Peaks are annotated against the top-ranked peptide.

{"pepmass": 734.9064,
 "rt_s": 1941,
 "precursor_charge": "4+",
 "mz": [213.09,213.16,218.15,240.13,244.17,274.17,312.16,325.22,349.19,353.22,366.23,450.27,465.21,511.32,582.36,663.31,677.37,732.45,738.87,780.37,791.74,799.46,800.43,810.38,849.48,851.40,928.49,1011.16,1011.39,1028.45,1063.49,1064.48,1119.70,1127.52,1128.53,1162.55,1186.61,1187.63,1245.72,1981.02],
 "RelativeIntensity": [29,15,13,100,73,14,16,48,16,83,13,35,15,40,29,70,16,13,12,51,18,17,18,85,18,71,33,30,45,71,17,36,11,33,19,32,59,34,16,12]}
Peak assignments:
213.16,b2
218.15,y2
240.13,PAA internal
325.22,VKP internal
349.19,y3
353.22,PAAL internal
450.27,PAALP internal
465.21,VW(diox)F internal
663.31,y6
810.38,y7
1028.45,y8
1127.52,y9
1186.61,y21++
Proposed peptide: IVPAALPPLAEVKPQLTAVW(diox)FGQEMAK
Estimated probability: 40%

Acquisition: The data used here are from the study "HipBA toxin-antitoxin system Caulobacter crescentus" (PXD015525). Organism: Caulobacter vibrioides NA1000. Sample conditions: strain: NA1000; material: cells; genotype: wild type; time: exponential phase; medium: PYE; extract: SCX fraction, IMAC phosphopeptide enrichment. Digest: trypsin. The mass spectrometer used was Q Exactive, with HCD as the fragmentation method.